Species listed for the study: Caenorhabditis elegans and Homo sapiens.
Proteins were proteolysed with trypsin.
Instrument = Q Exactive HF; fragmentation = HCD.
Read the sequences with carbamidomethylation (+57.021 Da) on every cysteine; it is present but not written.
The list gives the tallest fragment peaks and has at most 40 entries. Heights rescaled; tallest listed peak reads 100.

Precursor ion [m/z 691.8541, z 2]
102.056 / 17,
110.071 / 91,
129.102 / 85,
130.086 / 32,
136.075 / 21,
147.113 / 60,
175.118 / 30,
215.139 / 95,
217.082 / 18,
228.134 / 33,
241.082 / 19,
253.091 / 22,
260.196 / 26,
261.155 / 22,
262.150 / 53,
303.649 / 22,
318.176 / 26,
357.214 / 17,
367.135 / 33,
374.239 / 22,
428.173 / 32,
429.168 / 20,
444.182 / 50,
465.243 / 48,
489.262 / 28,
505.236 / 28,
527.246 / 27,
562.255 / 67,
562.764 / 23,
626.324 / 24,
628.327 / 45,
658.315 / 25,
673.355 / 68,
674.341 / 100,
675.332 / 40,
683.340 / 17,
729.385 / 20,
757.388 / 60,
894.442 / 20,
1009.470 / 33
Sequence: GRDDITVHDNIK
P(correct): 0.99
PTMs: none
Chemical formula: C57H95N19O21
Theoretical neutral mass: 1381.6950 Da
Share of listed intensity explained: 49%
Organism: Homo sapiens
Matched peaks:
Imm-H 110.071
y(1)-H2O 129.102
b(10)^2+ 562.255
y(1) 147.113
b(7) 757.388
b(4) 444.182
int. HDN 367.135
b(9) 1009.470
y(1)-NH3 130.086
y(4) 489.262
b(9)^2+ 505.236
y(2) 260.196
b(6) 658.315
y(5) 626.324
y(3) 374.239
a(7) 729.385
b(8) 894.442
y(3)-NH3 357.214
parent-NH3^2+ 683.340